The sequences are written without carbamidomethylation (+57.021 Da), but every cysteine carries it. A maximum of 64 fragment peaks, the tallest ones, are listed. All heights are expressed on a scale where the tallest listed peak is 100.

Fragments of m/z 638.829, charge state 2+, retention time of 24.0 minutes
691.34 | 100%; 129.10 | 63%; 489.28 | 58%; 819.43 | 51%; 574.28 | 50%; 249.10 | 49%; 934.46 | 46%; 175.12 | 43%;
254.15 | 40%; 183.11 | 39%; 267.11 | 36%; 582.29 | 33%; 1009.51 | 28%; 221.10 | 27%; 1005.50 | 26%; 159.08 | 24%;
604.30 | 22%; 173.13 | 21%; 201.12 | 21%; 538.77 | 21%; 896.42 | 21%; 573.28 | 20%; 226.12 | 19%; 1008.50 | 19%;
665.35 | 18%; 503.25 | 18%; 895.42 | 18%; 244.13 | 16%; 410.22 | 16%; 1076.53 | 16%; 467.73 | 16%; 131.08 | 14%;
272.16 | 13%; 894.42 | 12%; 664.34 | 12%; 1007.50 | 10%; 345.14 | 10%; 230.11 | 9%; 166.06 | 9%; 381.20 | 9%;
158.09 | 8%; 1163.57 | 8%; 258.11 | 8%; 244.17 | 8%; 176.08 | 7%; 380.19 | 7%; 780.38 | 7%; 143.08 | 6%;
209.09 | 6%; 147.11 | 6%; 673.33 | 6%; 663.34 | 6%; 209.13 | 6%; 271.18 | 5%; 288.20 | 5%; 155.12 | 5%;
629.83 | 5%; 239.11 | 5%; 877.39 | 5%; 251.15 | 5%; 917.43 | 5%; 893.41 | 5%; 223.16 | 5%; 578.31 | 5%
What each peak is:
mz,ion
175.12,y(1) +R
288.20,y(2) +L
489.28,y(4) +SN
604.30,y(5) +D
691.34,y(6) +S
819.43,y(7) +K
410.22,y(7)++
934.46,y(8) +D
467.73,y(8)++
1005.50,y(9) +A
503.25,y(9)++
1076.53,y(10) +A
538.77,y(10)++
1163.57,y(11) +S
582.29,y(11)++
201.12,b(2) +LS
272.16,b(3) +A
158.09,y(1)-NH3
271.18,y(2)-NH3
673.33,y(6)-H2O
917.43,y(8)-NH3
573.28,y(11)-H2O++
183.11,b(2)-H2O
254.15,b(3)-H2O
173.13,a(2)
244.17,a(3)
629.83,precursor-H2O++
131.08,internal-SA-CO
143.08,internal-AA
159.08,internal-SA
230.11,internal-SAA
244.13,internal-DK
258.11,internal-AAD
345.14,internal-SAAD
Best candidate: LSAADKSDSNLR (very high, 99%)
PTMs: none; Theoretical neutral mass: 1275.6419 Da; Matched intensity: 61%; Cleavages seen: 10 of 11; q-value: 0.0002; Species: Treponema denticola; Residues the ladder does not order: S9-N10

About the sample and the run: The sample analysed here came from Treponema denticola ATCC 35405. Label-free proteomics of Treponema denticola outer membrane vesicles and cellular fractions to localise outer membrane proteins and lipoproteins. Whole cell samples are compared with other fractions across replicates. Recorded for this sample: strain: ATCC 35405. The digestion used trypsin. Instrument = Q Exactive.